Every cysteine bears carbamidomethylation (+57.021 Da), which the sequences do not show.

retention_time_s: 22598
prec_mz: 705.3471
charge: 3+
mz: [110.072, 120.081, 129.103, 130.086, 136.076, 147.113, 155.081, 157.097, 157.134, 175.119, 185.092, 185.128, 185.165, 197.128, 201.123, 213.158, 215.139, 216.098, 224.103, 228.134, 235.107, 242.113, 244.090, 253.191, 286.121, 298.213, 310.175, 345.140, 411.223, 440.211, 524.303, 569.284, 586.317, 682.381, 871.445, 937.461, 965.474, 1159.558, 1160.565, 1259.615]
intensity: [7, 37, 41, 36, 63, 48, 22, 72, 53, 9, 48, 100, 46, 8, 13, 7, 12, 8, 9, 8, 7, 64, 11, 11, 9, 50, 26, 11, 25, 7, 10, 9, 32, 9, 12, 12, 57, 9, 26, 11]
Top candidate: SPGMIFRPMESELDLTYK
Conf.: good
Elemental formula: C94H148N22O29S2
Mass error: -1.4 ppm
Share of listed intensity explained: 57%
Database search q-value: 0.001
Protein match: Glucose-6-phosphate 1-dehydrogenase (TRIADDRAFT_24087, B3RUQ3)
Protein positions: 370-387
Order not fixed by the main ion series: S1-P2, I5-D14
Annotation: {"157.10": "a2+", "242.11": "b3+", "136.08": "imm Y", "965.47": "y16++", "185.09": "b2+", "147.11": "y1+", "129.10": "y1-H2O+", "120.08": "imm F", "130.09": "y1-NH3+", "310.18": "y2+", "411.22": "y3+", "155.08": "internal PG", "215.14": "internal LT", "871.45": "y14++", "524.30": "y4+", "286.12": "internal PGM", "224.10": "b3-H2O+", "197.13": "internal LT-H2O"}

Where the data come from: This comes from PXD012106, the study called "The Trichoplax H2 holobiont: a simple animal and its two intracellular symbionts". Material from Trichoplax sp. H2 was analysed. Sample conditions: material: whole animals. Proteins were cut into peptides with trypsin. MS/MS on Q Exactive, fragmentation by HCD.